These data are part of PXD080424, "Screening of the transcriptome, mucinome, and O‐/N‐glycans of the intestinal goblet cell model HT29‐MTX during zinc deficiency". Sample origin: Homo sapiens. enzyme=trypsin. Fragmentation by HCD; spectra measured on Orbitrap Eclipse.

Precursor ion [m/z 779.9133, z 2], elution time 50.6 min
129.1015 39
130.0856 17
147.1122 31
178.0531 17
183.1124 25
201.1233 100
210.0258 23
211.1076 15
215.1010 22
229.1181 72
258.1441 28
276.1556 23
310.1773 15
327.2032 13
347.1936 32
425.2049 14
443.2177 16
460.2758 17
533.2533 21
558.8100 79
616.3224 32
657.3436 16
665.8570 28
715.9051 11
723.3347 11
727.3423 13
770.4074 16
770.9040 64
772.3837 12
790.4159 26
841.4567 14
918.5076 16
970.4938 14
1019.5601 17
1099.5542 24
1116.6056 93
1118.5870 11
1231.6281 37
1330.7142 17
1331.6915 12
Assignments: 129.1015 y1-H2O+; 130.0856 y1-NH3+; 147.1122 y1+; 201.1233 a2+; 211.1076 b2-H2O+; 215.1010 VD internal; 229.1181 b2+; 258.1441 y2-H2O+; 276.1556 y2+; 310.1773 b3-H2O+; 327.2032 PTK internal; 347.1936 y3+; 425.2049 b4-H2O+; 443.2177 b4+; 460.2758 y4+; 558.8100 y10++; 616.3224 y11++; 657.3436 y12-NH3++; 665.8570 y12++; 770.9040 precursor-H2O++; 790.4159 y7+; 918.5076 y8+; 1019.5601 y9+; 1099.5542 b10+; 1116.6056 y10+; 1231.6281 y11+; 1330.7142 y12+
Putative peptide: EVVDPTKCNLLAEK
Probability correct: 99%
Could also be: none
PTMs: none
Elemental formula: C67H115N17O23S
Explained intensity: 82%
Cleavages seen: 10 of 13
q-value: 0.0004
Protein: Alpha-2-HS-glycoprotein (AHSG, P12763)
Position in protein: 212-225
Residues whose order the peaks leave open: E1-V2, C8-L10